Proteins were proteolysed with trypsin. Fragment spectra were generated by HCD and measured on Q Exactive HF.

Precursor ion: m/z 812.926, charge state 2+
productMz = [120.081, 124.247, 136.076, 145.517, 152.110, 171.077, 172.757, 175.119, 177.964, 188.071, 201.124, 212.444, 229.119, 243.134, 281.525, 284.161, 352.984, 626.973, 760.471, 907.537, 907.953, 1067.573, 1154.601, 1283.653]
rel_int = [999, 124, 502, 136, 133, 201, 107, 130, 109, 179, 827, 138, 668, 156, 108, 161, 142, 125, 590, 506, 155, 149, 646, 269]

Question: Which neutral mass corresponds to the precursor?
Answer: 1623.837 Da. Working: subtract the proton mass 1.00728 from the m/z, then multiply by 2.

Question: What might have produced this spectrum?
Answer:
- DLLESC[+57.0215]FPYVLLR (high)

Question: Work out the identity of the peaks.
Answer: 120.081: F immonium, 136.076: Y immonium, 175.119: y(1), 201.124: a(2), 229.119: b(2), 243.134: internal-LE, 760.471: y(6), 907.537: y(7), 1067.573: y(8), 1154.601: y(9), 1283.653: y(10)